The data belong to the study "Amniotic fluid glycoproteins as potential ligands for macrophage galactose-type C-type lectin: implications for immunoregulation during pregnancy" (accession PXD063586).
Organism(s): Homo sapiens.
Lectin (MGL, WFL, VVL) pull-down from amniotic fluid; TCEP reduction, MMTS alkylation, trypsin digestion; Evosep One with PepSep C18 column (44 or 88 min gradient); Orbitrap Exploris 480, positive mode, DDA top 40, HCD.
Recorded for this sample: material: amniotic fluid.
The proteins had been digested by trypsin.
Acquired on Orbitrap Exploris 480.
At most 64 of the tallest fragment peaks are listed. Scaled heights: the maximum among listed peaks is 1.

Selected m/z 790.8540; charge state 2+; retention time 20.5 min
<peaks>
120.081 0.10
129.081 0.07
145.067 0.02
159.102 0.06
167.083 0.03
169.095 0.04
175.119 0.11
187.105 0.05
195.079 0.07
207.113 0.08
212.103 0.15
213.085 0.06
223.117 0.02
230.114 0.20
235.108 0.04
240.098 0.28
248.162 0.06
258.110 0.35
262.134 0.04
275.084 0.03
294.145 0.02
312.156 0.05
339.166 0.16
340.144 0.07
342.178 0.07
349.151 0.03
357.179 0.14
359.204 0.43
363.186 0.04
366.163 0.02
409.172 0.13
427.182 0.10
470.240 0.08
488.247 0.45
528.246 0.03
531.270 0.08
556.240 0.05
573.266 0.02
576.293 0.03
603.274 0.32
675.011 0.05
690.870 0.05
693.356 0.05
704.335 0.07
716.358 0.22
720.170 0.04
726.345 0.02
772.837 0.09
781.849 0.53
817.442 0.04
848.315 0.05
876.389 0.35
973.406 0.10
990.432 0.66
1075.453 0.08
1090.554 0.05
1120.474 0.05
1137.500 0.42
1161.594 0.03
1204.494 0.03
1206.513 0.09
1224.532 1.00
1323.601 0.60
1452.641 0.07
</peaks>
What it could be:
1. QEVSFNC[Carbamidomethyl]IDEPSR (0.99)
PTMs: carbamidomethylation on C7 | Calculated monoisotopic mass: 1579.6937 Da | Precursor mass error: -0.1 ppm | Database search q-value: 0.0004 | Protein match: Pappalysin-1 (PAPPA, Q13219) | Position in protein: 977-989 | Organism: Homo sapiens | Stretches of unproven order: P11-S12
Fragment ions:
<peaks>
120.081 0.10 = imm F
129.081 0.07 = ?
145.067 0.02 = ?
159.102 0.06 = ?
167.083 0.03 = ?
169.095 0.04 = ?
175.119 0.11 = y1+
187.105 0.05 = ?
195.079 0.07 = ?
207.113 0.08 = int. SF-CO
212.103 0.15 = ?
213.085 0.06 = ?
223.117 0.02 = ?
230.114 0.20 = a2+
235.108 0.04 = int. SF
240.098 0.28 = b2-H2O+
248.162 0.06 = ?
258.110 0.35 = b2+
262.134 0.04 = ?
275.084 0.03 = ?
294.145 0.02 = ?
312.156 0.05 = ?
339.166 0.16 = b3-H2O+
340.144 0.07 = ?
342.178 0.07 = y3-NH3+
349.151 0.03 = int. SFN
357.179 0.14 = b3+
359.204 0.43 = y3+
363.186 0.04 = ?
366.163 0.02 = ?
409.172 0.13 = ?
427.182 0.10 = b4-NH3+
470.240 0.08 = y4-H2O+
488.247 0.45 = y4+
528.246 0.03 = ?
531.270 0.08 = ?
556.240 0.05 = ?
573.266 0.02 = b5-H2O+
576.293 0.03 = ?
603.274 0.32 = y5+
675.011 0.05 = ?
690.870 0.05 = ?
693.356 0.05 = ?
704.335 0.07 = ?
716.358 0.22 = y6+
720.170 0.04 = ?
726.345 0.02 = ?
772.837 0.09 = ?
781.849 0.53 = parent-H2O++
817.442 0.04 = ?
848.315 0.05 = ?
876.389 0.35 = y7+
973.406 0.10 = y8-NH3+
990.432 0.66 = y8+
1075.453 0.08 = b9-H2O+
1090.554 0.05 = ?
1120.474 0.05 = y9-NH3+
1137.500 0.42 = y9+
1161.594 0.03 = ?
1204.494 0.03 = b10-H2O+
1206.513 0.09 = y10-H2O+
1224.532 1.00 = y10+
1323.601 0.60 = y11+
1452.641 0.07 = y12+
</peaks>
Likely interfering peptide: SGSSTASWIQNVDTK, 2+, precursor 790.88. Ions: 248.162 [y2+], 363.186 [y3+], 817.442 [y7+], 1090.554 [y9+], 1161.594 [y10+]